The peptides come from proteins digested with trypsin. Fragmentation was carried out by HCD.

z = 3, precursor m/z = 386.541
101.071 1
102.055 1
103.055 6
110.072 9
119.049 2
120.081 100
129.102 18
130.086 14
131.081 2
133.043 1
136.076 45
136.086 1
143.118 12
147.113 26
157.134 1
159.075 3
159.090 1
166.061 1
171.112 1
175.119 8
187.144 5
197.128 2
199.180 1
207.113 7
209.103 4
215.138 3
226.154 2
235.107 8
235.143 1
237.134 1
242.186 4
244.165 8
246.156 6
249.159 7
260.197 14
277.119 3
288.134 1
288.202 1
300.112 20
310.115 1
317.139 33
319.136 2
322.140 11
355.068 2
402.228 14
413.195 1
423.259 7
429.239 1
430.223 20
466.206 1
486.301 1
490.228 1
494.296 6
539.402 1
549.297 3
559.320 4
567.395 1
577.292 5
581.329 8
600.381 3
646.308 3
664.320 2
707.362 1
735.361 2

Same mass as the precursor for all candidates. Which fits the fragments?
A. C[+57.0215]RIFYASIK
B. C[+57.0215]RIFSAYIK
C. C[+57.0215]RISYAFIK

B, which is C[+57.0215]RIFSAYIK. How many b and y ions match? 7 for A, 11 for B and 5 for C.

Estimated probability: 99%
Ion assignments:
- y1, 147.11
- y2, 260.20
- y3, 423.26
- y4, 494.30
- y5, 581.33
- b2, 317.14
- b2²⁺, 159.08
- b3, 430.22
- b4, 577.29
- b5, 664.32
- b6, 735.36
- y1-H2O, 129.10
- y1-NH3, 130.09
- y2-H2O, 242.19
- b2-NH3, 300.11
- b3-NH3, 413.20
- b5-H2O, 646.31
- a1, 133.04
- a3, 402.23
- a4, 549.30
- a6, 707.36
- int(FS-CO), 207.11
- int(FS), 235.11
- int(SAY), 322.14
- imm(F), 120.08
- imm(Y), 136.08